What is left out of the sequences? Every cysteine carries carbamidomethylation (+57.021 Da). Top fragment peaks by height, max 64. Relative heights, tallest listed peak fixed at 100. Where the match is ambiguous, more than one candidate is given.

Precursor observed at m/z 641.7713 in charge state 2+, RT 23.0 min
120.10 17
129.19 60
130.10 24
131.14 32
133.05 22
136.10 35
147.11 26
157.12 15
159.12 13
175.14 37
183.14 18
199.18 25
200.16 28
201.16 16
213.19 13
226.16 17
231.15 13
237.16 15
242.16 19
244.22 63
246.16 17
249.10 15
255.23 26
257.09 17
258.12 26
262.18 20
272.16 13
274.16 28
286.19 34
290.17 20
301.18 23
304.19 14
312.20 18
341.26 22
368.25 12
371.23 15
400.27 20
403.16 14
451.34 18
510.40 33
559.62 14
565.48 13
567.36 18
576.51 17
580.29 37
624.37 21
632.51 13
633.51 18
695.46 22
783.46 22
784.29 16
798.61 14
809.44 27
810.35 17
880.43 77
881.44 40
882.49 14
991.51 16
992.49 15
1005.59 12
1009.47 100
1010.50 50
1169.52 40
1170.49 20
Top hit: ICEANDEFER
Estimated probability: 0.99
Elemental formula: C52H79N15O21S; Precursor mass error: -1.2 ppm; Bonds covered: 9 of 9; Protein: Uncharacterized protein (A0A913YIJ0); Location: 291-300; Taxon: Exaiptasia diaphana; Observed mass: 1281.528 Da; Order not shown by the fragments: none
Fragment matches: 1009.47 y8 | 880.43 y7 | 1010.50 y8 13C | 881.44 y7 13C | 1169.52 y9 | 175.14 y1 | 580.29 y4 | 286.19 y2-H2O | 274.16 b2 | 809.44 y6 | 695.46 y5 | 1170.49 y9 13C | 451.34 y3 | 246.16 a2 | 810.35 y6 13C | 120.10 imm. F | 157.12 y1-H2O | 403.16 b3 | 304.19 y2

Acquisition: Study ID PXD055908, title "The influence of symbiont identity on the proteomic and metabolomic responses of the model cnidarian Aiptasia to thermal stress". The analysed material came from Exaiptasia diaphana. Experimental condition: material: host tissue fraction (symbionts removed). Cleaved with trypsin. Note that the data were acquired on Orbitrap Fusion Lumos with HCD fragmentation. MS2 resolution: low (0.5 m/z tolerance).